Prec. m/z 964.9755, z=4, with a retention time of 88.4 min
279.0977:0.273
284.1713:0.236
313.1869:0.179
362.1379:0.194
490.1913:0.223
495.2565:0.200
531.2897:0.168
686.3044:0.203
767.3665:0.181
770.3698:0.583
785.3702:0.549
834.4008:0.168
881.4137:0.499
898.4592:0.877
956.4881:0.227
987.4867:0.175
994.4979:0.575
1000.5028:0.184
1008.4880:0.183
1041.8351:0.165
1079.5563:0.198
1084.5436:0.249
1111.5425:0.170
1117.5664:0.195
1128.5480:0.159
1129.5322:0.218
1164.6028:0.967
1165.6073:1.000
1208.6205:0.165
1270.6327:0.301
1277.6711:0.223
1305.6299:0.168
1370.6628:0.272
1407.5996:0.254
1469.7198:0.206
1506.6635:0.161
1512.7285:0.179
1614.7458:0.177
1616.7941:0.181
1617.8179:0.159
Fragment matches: 284.17 -> y2; 1407.60 -> y11; 1506.66 -> y12; 987.49 -> y16++; 1305.63 -> y22++; 1008.49 -> y26+++; 279.10 -> b2; 834.40 -> b7; 362.14 -> b3-H2O; 490.19 -> b4-H2O
Best candidate: DYTQINVGNLELSANHNILQIVDVC[+71.0371]M[+15.9949]ESEKDHK (35%) or other (65%)
Precursor neutral mass: 3855.873 Da

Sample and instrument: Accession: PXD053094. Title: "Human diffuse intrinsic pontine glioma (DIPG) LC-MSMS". Origin (species): Homo sapiens. Sample conditions: material: anti-Flag immunoprecipitate from whole-cell lysate; extract: Flag affinity pull-down, SDS-PAGE gel bands. Proteins were proteolysed with trypsin. Acquisition: HCD on Q Exactive HF.